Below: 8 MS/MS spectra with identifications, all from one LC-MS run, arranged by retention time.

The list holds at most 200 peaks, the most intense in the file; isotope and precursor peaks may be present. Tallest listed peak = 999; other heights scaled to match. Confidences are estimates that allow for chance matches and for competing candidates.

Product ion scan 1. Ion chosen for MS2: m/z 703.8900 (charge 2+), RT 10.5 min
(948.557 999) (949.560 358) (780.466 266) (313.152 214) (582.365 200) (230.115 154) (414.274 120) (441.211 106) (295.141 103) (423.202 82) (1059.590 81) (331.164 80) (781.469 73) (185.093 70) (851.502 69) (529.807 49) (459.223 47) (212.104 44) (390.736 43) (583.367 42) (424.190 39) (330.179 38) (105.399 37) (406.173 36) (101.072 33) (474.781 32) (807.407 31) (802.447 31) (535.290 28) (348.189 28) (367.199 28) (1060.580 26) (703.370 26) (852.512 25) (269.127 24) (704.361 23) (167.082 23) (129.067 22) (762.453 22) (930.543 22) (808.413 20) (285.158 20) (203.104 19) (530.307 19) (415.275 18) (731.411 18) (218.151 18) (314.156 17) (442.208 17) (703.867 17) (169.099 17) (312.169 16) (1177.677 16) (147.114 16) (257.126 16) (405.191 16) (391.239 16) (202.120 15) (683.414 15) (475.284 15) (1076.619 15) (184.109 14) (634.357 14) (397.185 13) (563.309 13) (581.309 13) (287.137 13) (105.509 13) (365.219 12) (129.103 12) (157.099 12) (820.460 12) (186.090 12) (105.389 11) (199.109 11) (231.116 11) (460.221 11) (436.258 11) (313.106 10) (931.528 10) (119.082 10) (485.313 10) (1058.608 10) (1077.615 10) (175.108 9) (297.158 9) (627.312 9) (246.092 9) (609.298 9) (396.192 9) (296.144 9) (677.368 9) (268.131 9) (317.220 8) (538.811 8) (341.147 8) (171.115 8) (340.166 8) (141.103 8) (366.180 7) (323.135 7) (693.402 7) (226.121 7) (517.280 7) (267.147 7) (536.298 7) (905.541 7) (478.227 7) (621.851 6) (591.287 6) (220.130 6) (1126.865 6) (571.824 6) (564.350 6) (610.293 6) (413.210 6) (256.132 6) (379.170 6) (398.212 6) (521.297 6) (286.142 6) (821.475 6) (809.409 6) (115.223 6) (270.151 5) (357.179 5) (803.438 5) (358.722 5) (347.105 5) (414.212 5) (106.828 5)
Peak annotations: 147.114 -> y1+; 218.151 -> y2+; 317.220 -> y3+; 414.274 -> y4+; 485.313 -> y5+; 582.365 -> y6+; 683.414 -> y7+; 780.466 -> y8+; 390.736 -> y8++; 851.502 -> y9+; 948.557 -> y10+; 474.781 -> y10++; 1076.619 -> y11+; 538.811 -> y11++; 129.067 -> b2+; 230.115 -> b3+; 331.164 -> b4+; 459.223 -> b5+; 627.312 -> b7+; 129.103 -> y1-H2O+; 762.453 -> y8-H2O+; 930.543 -> y10-H2O+; 931.528 -> y10-NH3+; 1058.608 -> y11-H2O+; 1059.590 -> y11-NH3+; 529.807 -> y11-H2O++; 212.104 -> b3-H2O+; 313.152 -> b4-H2O+; 441.211 -> b5-H2O+; 609.298 -> b7-H2O+; 610.293 -> b7-NH3+; 807.407 -> b9-H2O+; 101.072 -> a2+; 202.120 -> a3+; 141.103 -> internal PA-CO; 169.099 -> internal PA; 171.115 -> internal VA; 175.108 -> internal TT-CO; 185.093 -> internal TT-H2O; 199.109 -> internal PT; 203.104 -> internal TT; 226.121 -> internal QP; 297.158 -> internal QPA; 365.219 -> internal PAPV; 367.199 -> internal PAPT; 436.258 -> internal PAPVA; 535.290 -> internal PAPTPA; 231.116 -> b3+ isotope; 314.156 -> b4-H2O+ isotope; 391.239 -> y8++ isotope; 415.275 -> y4+ isotope; 475.284 -> y10++ isotope; 530.307 -> y11-H2O++ isotope; 536.298 -> internal PAPTPA isotope; 583.367 -> y6+ isotope; 781.469 -> y8+ isotope; 808.413 -> b9-H2O+ isotope; 852.512 -> y9+ isotope; 949.560 -> y10+ isotope; 1077.615 -> y11+ isotope
Sequence: GATTQPAPTPAPVAK
Match probability: 99%
Precursor error: +6.3 ppm
Matched intensity: 78%
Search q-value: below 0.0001
From protein: TolC family protein (C3Y92_01715, A0A4P6HH02)
Measured neutral mass: 1405.765 Da

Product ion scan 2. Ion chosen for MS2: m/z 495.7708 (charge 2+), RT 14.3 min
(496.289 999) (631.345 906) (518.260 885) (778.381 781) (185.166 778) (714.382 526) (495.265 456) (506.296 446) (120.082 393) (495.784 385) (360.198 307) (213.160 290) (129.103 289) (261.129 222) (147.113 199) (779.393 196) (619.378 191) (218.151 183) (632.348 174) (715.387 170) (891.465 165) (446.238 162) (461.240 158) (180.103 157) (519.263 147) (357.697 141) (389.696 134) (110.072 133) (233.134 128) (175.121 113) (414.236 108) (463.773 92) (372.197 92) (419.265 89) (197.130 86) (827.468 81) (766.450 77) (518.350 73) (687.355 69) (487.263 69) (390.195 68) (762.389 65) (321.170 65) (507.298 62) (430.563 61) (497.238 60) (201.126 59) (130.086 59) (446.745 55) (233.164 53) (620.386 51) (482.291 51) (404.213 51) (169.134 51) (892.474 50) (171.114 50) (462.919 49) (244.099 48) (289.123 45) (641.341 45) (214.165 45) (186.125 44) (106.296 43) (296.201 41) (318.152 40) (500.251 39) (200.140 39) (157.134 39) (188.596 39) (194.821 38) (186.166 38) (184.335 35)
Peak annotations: 147.113 -> y1+; 218.151 -> y2+; 404.213 -> y4+; 461.240 -> y5+; 518.260 -> y6+; 631.345 -> y7+; 778.381 -> y8+; 389.696 -> y8++; 891.465 -> y9+; 446.238 -> y9++; 213.160 -> b2+; 360.198 -> b3+; 129.103 -> y1-H2O+; 130.086 -> y1-NH3+; 200.140 -> y2-H2O+; 201.126 -> y2-NH3+; 500.251 -> y6-H2O+; 714.382 -> y8-CH4SO+; 357.697 -> y8-CH4SO++; 827.468 -> y9-CH4SO+; 414.236 -> y9-CH4SO++; 296.201 -> b3-CH4SO+; 185.166 -> a2+; 463.773 -> precursor-CH4SO++; 487.263 -> precursor-NH3++; 171.114 -> internal IG; 233.134 -> internal LM[Oxidation]-CO; 261.129 -> internal LM[Oxidation]; 318.152 -> internal M[Oxidation]IG; 214.165 -> b2+ isotope; 390.195 -> y8++ isotope; 519.263 -> y6+ isotope; 632.348 -> y7+ isotope; 715.387 -> y8-CH4SO+ isotope; 892.474 -> y9+ isotope
Sequence: VLM[Oxidation]IGGGEAK
Match probability: 99%
Precursor error: +5.5 ppm
Matched intensity: 60%
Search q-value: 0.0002
From protein: Large ribosomal subunit protein bL21 (rplU, A0A4P6HMB0)
Measured neutral mass: 989.527 Da

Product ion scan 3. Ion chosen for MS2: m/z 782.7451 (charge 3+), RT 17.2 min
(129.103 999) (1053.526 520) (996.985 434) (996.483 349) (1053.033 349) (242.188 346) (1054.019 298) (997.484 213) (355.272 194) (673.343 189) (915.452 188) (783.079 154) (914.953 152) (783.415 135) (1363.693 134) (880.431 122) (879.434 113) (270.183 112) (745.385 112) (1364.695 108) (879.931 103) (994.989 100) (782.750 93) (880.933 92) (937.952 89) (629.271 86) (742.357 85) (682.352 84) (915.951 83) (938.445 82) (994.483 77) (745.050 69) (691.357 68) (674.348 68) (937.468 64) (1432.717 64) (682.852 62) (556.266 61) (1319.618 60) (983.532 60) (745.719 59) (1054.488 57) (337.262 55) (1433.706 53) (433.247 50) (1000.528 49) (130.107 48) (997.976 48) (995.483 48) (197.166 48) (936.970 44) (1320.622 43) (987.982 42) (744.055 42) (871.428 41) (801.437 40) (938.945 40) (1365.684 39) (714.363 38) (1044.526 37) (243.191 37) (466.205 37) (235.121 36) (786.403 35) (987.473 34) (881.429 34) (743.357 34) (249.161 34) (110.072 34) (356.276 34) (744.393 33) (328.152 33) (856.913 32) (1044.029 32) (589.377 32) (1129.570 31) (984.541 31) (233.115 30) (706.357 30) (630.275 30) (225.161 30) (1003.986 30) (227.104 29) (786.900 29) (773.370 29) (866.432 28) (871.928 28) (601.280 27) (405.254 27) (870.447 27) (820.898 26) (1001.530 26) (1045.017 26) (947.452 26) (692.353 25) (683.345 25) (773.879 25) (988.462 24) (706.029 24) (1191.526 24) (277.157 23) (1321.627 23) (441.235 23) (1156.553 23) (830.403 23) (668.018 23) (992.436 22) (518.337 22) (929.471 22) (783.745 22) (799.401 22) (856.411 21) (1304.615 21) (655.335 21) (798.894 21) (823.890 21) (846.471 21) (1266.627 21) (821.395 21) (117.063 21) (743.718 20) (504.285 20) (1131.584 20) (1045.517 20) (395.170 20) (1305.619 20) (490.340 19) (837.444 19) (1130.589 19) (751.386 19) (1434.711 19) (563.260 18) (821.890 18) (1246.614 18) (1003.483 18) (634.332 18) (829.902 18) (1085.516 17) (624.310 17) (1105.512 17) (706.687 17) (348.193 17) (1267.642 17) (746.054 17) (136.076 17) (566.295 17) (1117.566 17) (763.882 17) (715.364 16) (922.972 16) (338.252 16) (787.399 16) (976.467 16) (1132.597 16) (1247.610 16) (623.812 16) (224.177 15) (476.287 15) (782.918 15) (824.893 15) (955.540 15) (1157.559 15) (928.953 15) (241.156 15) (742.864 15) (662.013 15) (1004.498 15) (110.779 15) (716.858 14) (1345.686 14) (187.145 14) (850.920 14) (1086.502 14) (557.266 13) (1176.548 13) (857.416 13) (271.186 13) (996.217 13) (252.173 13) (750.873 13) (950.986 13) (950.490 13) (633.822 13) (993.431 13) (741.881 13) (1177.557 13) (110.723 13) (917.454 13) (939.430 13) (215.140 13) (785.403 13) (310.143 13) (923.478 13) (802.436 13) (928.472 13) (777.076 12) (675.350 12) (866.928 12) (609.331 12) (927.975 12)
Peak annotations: 233.115 -> y2+; 673.343 -> y6+; 801.437 -> y7+; 1000.528 -> y9+; 1129.570 -> y10+; 1266.627 -> y11+; 633.822 -> y11++; 1363.693 -> y12+; 682.352 -> y12++; 750.873 -> y13++; 786.403 -> y14++; 850.920 -> y15++; 879.434 -> y16++; 914.953 -> y17++; 996.483 -> y18++; 1053.033 -> y19++; 745.050 -> y20+++; 242.188 -> b2+; 355.272 -> b3+; 518.337 -> b4+; 589.377 -> b5+; 846.471 -> b8+; 983.532 -> b9+; 609.331 -> b11++; 837.444 -> b15++; 950.490 -> b17++; 655.335 -> y6-H2O+; 1345.686 -> y12-H2O+; 741.881 -> y13-H2O++; 742.357 -> y13-NH3++; 987.473 -> y18-H2O++; 1044.029 -> y19-H2O++; 224.177 -> b2-H2O+; 225.161 -> b2-NH3+; 337.262 -> b3-H2O+; 338.252 -> b3-NH3+; 490.340 -> a4+; 955.540 -> a9+; 777.076 -> precursor-NH3+++; 782.750 -> precursor+++; 310.143 -> internal PET-H2O; 328.152 -> internal PET; 348.193 -> internal IYA; 395.170 -> internal GEAH; 405.254 -> internal KIY; 441.235 -> internal PETL; 466.205 -> internal HEAQ; 476.287 -> internal KIYA; 556.266 -> internal PETLD; 563.260 -> internal PHEAQ; 691.357 -> internal PHEAQK; 110.072 -> Imm-H; 136.076 -> Imm-Y; 243.191 -> b2+ isotope; 356.276 -> b3+ isotope; 557.266 -> internal PETLD isotope; 674.348 -> y6+ isotope; 675.350 -> y6+ 2nd isotope; 682.852 -> y12++ isotope; 742.864 -> y13-NH3++ isotope; 745.385 -> y20+++ isotope; 745.719 -> y20+++ 2nd isotope; 746.054 -> y20+++ 3rd isotope; 783.079 -> precursor+++ isotope; 783.415 -> precursor+++ 2nd isotope; 783.745 -> precursor+++ 3rd isotope; 786.900 -> y14++ isotope; 787.399 -> y14++ 2nd isotope; 802.436 -> y7+ isotope; 879.931 -> y16++ isotope; 880.431 -> y16++ 2nd isotope; 880.933 -> y16++ 3rd isotope; 915.452 -> y17++ isotope; 915.951 -> y17++ 2nd isotope; 950.986 -> b17++ isotope; 984.541 -> b9+ isotope; 987.982 -> y18-H2O++ isotope; 996.985 -> y18++ isotope; 997.484 -> y18++ 2nd isotope; 1001.530 -> y9+ isotope; 1044.526 -> y19-H2O++ isotope; 1053.526 -> y19++ isotope; 1054.019 -> y19++ 2nd isotope; 1364.695 -> y12+ isotope
Sequence: LKIYAGEAHPHEAQKPETLDV
Match probability: 99%
Precursor error: +5.1 ppm
Matched intensity: 60%
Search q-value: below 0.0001
From protein: Large ribosomal subunit protein uL13 (rplM, A0A4P6HM15)
Measured neutral mass: 2345.213 Da

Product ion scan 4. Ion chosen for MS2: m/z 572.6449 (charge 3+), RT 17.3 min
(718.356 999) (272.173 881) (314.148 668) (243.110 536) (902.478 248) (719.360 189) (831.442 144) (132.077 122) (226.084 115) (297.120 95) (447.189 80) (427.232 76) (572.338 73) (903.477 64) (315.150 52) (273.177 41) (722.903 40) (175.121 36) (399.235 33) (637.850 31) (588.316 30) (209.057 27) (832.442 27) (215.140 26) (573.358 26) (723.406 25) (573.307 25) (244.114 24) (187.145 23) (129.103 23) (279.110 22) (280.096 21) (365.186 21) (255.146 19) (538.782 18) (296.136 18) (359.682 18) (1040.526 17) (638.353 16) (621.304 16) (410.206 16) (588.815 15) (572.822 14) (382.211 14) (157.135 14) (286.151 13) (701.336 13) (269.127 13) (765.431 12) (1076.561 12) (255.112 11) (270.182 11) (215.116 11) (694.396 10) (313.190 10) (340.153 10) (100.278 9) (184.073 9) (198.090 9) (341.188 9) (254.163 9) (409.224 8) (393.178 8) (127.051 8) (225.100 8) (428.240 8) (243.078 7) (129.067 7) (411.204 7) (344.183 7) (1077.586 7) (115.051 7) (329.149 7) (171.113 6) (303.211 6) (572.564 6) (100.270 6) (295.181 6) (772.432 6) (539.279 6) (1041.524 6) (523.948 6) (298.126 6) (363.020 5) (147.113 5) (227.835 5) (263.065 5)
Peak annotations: 175.121 -> y1+; 303.211 -> y2+; 694.396 -> y5+; 765.431 -> y6+; 1076.561 -> y9+; 538.782 -> y9++; 588.316 -> y10++; 637.850 -> y11++; 722.903 -> y13++; 772.432 -> y14++; 329.149 -> b4+; 539.279 -> y9++ isotope; 588.815 -> y10++ isotope; 638.353 -> y11++ isotope; 723.406 -> y13++ isotope
Sequence: GDVGLVVSSHAYVEKR
Match probability: 90%
Precursor error: +7.4 ppm
Matched intensity: 5%
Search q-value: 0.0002
From protein: NADH:flavin oxidoreductase (C3Y92_04600, A0A4P6HKY1)
Measured neutral mass: 1714.913 Da
Probable co-eluting peptide: NQAIPAYDPR, 2+, precursor 572.79. Ions: 243.110 -> b2+; 272.173 -> y2+; 314.148 -> b3+; 427.232 -> b4+; 621.304 -> y5+; 718.356 -> y6+; 831.442 -> y7+; 902.478 -> y8+

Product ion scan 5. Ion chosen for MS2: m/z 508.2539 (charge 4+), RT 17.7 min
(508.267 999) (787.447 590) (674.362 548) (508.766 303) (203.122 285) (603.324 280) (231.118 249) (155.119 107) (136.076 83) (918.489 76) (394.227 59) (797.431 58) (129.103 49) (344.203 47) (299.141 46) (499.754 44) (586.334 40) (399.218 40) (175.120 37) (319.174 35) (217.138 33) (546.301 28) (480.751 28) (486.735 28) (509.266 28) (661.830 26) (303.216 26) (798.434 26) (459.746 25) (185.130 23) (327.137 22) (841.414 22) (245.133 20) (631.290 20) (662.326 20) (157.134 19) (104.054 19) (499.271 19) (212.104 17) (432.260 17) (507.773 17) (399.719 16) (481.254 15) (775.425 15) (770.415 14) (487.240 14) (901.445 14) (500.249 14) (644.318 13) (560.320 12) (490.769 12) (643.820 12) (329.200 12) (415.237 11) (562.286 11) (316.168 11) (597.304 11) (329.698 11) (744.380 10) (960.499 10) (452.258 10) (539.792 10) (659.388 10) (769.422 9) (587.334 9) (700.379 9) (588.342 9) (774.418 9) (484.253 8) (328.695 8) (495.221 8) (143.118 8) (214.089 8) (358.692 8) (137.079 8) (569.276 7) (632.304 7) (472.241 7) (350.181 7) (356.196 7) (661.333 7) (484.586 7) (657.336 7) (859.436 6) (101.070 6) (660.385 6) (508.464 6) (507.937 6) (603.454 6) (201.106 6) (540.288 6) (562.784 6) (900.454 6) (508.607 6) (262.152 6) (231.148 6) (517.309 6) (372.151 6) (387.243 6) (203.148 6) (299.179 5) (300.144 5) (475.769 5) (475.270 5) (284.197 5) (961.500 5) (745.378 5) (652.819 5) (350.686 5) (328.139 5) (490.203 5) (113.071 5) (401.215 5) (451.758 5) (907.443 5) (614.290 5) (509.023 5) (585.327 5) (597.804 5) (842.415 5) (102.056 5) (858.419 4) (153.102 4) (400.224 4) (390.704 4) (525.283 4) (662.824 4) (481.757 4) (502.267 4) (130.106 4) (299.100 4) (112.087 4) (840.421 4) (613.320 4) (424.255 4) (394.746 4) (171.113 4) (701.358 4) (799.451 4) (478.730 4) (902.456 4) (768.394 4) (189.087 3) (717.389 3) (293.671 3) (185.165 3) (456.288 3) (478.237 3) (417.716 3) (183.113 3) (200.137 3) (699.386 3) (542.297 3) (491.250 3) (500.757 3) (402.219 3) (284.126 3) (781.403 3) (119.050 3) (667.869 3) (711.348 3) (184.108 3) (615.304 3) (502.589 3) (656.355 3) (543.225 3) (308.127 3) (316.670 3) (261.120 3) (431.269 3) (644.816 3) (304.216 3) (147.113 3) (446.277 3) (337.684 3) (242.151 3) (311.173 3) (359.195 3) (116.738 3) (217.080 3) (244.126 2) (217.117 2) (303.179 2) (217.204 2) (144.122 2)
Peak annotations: 175.120 -> y1+; 303.216 -> y2+; 586.334 -> y5+; 293.671 -> y5++; 700.379 -> y6+; 797.431 -> y7+; 399.218 -> y7++; 960.499 -> y8+; 480.751 -> y8++; 562.286 -> y9++; 643.820 -> y10++; 631.290 -> b6+; 744.380 -> b7+; 907.443 -> b8+; 401.215 -> y3-NH3+; 390.704 -> y7-NH3++; 472.241 -> y8-NH3++; 101.070 -> Imm-Q; 104.054 -> Imm-M; 112.087 -> Imm-R-NH3; 136.076 -> Imm-Y; 137.079 -> Imm-Y isotope; 399.719 -> y7++ isotope; 400.224 -> y7++ 2nd isotope; 481.254 -> y8++ isotope; 481.757 -> y8++ 2nd isotope; 562.784 -> y9++ isotope; 587.334 -> y5+ isotope; 644.318 -> y10++ isotope; 644.816 -> y10++ 2nd isotope; 745.378 -> b7+ isotope; 798.434 -> y7+ isotope; 961.500 -> y8+ isotope
Sequence: MKDAQGIYYYPNPADKR
Match probability: 90%
Precursor error: +6.8 ppm
Matched intensity: 10%
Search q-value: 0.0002
From protein: Uncharacterized protein (C3Y92_18710, A0A4P6HQS7)
Measured neutral mass: 2028.986 Da

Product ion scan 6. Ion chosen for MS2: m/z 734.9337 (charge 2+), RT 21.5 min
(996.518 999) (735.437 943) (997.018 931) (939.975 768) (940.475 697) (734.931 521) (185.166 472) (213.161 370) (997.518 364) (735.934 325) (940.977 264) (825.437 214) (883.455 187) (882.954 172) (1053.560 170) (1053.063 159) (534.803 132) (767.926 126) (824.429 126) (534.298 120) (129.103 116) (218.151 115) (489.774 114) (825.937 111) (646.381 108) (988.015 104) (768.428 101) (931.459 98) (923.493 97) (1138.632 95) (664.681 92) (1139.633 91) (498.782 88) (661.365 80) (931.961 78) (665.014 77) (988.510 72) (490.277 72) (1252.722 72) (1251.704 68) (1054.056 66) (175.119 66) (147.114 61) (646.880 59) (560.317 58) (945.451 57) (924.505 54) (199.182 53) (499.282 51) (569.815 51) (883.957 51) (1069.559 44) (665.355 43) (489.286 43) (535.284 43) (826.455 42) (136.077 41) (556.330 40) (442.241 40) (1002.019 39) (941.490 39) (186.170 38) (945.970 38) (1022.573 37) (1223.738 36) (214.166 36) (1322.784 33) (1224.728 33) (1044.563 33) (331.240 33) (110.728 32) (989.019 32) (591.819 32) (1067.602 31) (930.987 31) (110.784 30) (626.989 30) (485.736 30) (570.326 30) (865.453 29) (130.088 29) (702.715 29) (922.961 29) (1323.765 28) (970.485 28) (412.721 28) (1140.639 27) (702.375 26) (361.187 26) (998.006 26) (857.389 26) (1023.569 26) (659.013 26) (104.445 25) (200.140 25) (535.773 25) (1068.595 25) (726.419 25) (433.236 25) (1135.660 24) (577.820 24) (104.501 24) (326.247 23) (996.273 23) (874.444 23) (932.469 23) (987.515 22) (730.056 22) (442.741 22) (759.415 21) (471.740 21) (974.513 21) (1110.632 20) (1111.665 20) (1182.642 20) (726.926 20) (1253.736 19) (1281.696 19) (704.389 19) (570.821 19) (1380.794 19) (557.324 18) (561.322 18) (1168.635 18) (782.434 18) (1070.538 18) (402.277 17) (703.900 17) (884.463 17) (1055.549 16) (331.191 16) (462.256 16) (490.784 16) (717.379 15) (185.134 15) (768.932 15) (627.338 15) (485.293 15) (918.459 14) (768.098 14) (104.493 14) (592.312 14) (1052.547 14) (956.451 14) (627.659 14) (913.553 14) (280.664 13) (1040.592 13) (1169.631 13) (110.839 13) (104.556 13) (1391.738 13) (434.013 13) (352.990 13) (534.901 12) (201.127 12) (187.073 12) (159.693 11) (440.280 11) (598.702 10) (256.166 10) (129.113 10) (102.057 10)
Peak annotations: 147.114 -> y1+; 218.151 -> y2+; 331.240 -> y3+; 402.277 -> y4+; 913.553 -> y9+; 485.293 -> b5+; 556.330 -> b6+; 782.434 -> b8+; 442.241 -> b9++; 498.782 -> b10++; 1067.602 -> b11+; 534.298 -> b11++; 1138.632 -> b12+; 569.815 -> b12++; 1251.704 -> b13+; 129.103 -> y1-H2O+; 130.088 -> y1-NH3+; 200.140 -> y2-H2O+; 201.127 -> y2-NH3+; 865.453 -> b9-H2O+; 433.236 -> b9-H2O++; 489.774 -> b10-H2O++; 129.113 -> a1+; 1110.632 -> a12+; 726.419 -> precursor-NH3++; 734.931 -> precursor++; 102.057 -> Imm-E; 442.741 -> b9++ isotope; 490.277 -> b10-H2O++ isotope; 499.282 -> b10++ isotope; 534.803 -> b11++ isotope; 726.926 -> precursor-NH3++ isotope; 1139.633 -> b12+ isotope; 1140.639 -> b12+ 2nd isotope
Sequence: RATGVAPETLAAIAK
Match probability: 90%
Precursor error: +8.1 ppm
Matched intensity: 16%
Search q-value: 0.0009
From protein: Molybdopterin oxidoreductase (C3Y92_08225, A0A4P6HJE4)
Measured neutral mass: 1467.853 Da

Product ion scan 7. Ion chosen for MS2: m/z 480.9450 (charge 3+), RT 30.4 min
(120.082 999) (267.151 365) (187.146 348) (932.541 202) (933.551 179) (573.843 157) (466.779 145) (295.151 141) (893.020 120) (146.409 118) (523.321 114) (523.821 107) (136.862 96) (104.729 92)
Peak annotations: 932.541 -> y9+; 466.779 -> y9++; 523.321 -> y10++; 573.843 -> y11++; 267.151 -> a2+; 120.082 -> Imm-F; 523.821 -> y10++ isotope; 933.551 -> y9+ isotope
Sequence: FFTLAEVTKVTGK
Match probability: 90%
Precursor error: +7.5 ppm
Matched intensity: 71%
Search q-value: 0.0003
From protein: Heterodisulfide reductase subunit A (C3Y92_17700, A0A4P6I4P8)
Measured neutral mass: 1439.813 Da

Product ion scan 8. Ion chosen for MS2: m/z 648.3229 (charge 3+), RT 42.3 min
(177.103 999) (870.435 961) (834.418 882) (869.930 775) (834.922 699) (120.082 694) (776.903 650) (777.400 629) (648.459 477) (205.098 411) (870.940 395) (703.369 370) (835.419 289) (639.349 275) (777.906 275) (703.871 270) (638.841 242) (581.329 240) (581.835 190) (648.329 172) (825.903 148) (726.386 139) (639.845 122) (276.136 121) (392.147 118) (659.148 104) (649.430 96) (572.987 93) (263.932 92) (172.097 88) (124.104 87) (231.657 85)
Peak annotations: 581.329 -> y10++; 638.841 -> y11++; 703.369 -> y12++; 776.903 -> y13++; 834.418 -> y14++; 869.930 -> y15++; 205.098 -> b2+; 276.136 -> b3+; 825.903 -> y14-NH3++; 177.103 -> a2+; 392.147 -> internal DFE; 120.082 -> Imm-F; 581.835 -> y10++ isotope; 639.349 -> y11++ isotope; 639.845 -> y11++ 2nd isotope; 703.871 -> y12++ isotope; 777.400 -> y13++ isotope; 777.906 -> y13++ 2nd isotope; 834.922 -> y14++ isotope; 835.419 -> y14++ 2nd isotope; 870.435 -> y15++ isotope; 870.940 -> y15++ 2nd isotope
Sequence: GFADFEDFLGTLNANRR
Match probability: 90%
Precursor error: +7.0 ppm
Matched intensity: 87%
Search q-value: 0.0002
From protein: GNAT family N-acetyltransferase (C3Y92_16340, A0A4P6HPU4)
Measured neutral mass: 1941.947 Da

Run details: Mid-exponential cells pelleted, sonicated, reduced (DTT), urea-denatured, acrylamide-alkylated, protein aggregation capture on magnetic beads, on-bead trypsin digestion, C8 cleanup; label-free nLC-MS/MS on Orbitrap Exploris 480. Digest: trypsin. The mass spectrometer used was Orbitrap Exploris 480, with HCD as the fragmentation method.